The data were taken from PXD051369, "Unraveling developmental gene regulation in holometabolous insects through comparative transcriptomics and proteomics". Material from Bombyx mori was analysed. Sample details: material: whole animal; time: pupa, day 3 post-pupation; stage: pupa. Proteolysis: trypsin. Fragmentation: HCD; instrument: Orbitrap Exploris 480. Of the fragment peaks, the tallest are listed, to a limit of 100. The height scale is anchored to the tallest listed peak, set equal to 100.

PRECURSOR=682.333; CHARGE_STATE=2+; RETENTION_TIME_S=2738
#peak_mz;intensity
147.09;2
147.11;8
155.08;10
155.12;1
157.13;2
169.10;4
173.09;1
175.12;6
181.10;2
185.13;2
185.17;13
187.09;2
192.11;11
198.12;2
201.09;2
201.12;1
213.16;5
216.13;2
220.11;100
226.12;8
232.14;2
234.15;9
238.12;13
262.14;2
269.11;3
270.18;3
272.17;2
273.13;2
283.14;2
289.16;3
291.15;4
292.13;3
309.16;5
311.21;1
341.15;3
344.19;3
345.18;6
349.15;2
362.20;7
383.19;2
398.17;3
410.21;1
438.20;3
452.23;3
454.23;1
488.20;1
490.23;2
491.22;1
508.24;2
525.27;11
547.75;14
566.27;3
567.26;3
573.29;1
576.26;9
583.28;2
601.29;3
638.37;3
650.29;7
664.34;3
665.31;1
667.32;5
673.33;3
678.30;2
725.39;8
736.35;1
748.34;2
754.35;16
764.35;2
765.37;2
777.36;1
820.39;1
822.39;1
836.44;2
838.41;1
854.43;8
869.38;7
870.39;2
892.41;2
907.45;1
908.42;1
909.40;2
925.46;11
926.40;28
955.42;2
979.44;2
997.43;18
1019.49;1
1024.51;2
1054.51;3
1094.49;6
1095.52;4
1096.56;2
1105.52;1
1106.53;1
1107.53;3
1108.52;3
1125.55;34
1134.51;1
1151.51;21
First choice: VLGPAGDSTNYGGR - 0.99
Calculated mass: 1362.6528 Da | Matched intensity: 34% | Bonds covered: 12 of 13 | Neutral mass: 1362.651 Da
Fragment ions: {"175.12": "y1 +R", "232.14": "y2 +G", "289.16": "y3 +G", "452.23": "y4 +Y", "566.27": "y5 +N", "667.32": "y6 +T", "754.35": "y7 +S", "869.38": "y8 +D", "926.40": "y9 +G", "997.43": "y10 +A", "1094.49": "y11 +P", "547.75": "y11(2+)", "1151.51": "y12 +G", "576.26": "y12(2+)", "213.16": "b2 +VL", "270.18": "b3 +G", "650.29": "y6-NH3", "567.26": "y12-H2O(2+)", "185.17": "a2", "673.33": "parent-H2O(2+)", "226.12": "int. GPA", "283.14": "int. GPAG", "341.15": "int. PAGD"}